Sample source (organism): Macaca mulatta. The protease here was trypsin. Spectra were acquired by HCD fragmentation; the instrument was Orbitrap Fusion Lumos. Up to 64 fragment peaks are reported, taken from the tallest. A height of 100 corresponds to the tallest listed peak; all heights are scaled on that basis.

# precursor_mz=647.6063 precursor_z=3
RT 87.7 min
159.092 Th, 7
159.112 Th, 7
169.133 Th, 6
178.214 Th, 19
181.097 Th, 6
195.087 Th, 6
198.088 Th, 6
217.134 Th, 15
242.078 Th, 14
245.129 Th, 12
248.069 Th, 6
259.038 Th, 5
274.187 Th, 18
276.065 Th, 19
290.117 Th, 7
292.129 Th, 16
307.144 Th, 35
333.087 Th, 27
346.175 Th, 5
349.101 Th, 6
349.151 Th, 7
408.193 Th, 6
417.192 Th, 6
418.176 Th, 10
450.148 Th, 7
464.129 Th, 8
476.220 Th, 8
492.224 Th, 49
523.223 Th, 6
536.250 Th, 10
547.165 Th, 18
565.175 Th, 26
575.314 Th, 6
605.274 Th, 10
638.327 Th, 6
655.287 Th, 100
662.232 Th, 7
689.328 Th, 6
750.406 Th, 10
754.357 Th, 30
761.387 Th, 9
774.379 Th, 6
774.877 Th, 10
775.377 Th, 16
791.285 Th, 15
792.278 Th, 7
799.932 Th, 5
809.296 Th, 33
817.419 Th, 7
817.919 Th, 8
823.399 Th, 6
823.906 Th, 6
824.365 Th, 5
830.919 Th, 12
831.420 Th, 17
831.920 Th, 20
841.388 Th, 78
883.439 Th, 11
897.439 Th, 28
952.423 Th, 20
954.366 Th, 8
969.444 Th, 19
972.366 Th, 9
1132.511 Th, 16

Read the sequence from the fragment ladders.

Precursor m/z 647.6063, charge 3+, neutral mass 1939.797 Da.

y ladder from the C-terminus, baseline water + proton = 19.018:
y2 307.144: +288.126 = a gap (could be C(+57.02) + K, in either order)
y4 492.224: +185.080 = a gap (could be A + N, or G + Q, in either order)
y5 655.287: +163.063 = Y
y6 754.357: +99.070 = V
y7 841.388: +87.031 = S
y8 969.444: +128.056 = Q
y9 1132.511: +163.067 = Y
Whole peptide (MH+) minus the last y ion: 808.29 = an unread stretch

From a start of one proton (1.007), the b ions read from the N-terminal end:
b2 276.065: +275.058 = a gap (could be C(+57.02) + D, in either order)
b3 333.087: +57.022 = G
b4 464.129: +131.042 = M
b5 565.175: +101.046 = T
b6 662.232: +97.057 = P
b7 809.296: +147.064 = F
b8 972.366: +163.070 = Y

From these steps alone: [275.058]GMTPFYQSVY[185.080][288.126].

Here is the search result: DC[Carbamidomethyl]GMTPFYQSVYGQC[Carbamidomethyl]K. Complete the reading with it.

Gap 275.058 -> DC[Carbamidomethyl] (275.058)
Gap 185.080 -> GQ (185.080)
Gap 288.126 -> C[Carbamidomethyl]K (288.126)
The peptide's calculated mass is 1939.790 Da.

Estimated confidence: very strong
Interpreted peaks: {"y5": 655.287, "y7": 841.388, "y4": 492.224, "y2": 307.144, "b7": 809.296, "y6": 754.357, "b3": 333.087, "b5": 565.175, "y8-NH3": 952.423, "b2": 276.065, "y8": 969.444, "b5-H2O": 547.165, "internal-YQ": 292.129, "y9": 1132.511, "b7-H2O": 791.285, "internal-PF-CO": 217.134, "internal-PF": 245.129, "internal-PFYQ": 536.250, "y3-NH3": 418.176, "b8": 972.366, "y8-H2O++": 476.220, "b4": 464.129, "y2-NH3": 290.117, "b6": 662.232, "internal-YGQ": 349.151, "internal-C[Carbamidomethyl]GMT": 450.148, "y3-H2O": 417.192, "internal-C[Carbamidomethyl]GM": 349.101, "internal-PFY": 408.193, "a2": 248.069, "y7-NH3": 824.365, "internal-TPF": 346.175}